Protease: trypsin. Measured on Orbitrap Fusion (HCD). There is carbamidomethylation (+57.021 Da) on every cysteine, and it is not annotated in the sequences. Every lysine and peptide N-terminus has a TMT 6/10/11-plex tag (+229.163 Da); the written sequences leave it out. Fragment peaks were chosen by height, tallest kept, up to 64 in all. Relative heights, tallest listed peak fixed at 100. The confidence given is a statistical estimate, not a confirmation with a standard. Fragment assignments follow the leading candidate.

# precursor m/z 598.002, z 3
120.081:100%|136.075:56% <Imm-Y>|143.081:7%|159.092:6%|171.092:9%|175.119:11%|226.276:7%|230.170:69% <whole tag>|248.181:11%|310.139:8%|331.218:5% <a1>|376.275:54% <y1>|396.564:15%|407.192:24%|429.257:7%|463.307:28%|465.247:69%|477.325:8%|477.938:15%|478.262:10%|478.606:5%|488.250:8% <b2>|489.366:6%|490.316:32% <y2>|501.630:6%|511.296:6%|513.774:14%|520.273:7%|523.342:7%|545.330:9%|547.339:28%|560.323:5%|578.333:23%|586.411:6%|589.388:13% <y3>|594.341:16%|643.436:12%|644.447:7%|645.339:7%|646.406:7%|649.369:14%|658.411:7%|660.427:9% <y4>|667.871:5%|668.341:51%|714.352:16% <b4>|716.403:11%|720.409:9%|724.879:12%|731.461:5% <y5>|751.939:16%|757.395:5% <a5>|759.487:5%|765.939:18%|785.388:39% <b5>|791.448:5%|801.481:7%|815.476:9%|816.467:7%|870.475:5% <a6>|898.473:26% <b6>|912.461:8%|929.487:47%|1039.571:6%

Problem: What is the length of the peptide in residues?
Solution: Number of residues: 12.

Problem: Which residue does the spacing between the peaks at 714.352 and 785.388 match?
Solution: Delta = 71.036; match: alanine (A) (residue mass 71.037).

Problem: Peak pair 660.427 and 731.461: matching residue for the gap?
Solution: The interval measures 71.034 and matches alanine (A), residue mass 71.037.

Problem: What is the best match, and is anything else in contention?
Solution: EEPEALYAAVNK
Confidence: 99%
Not ruled out: nothing close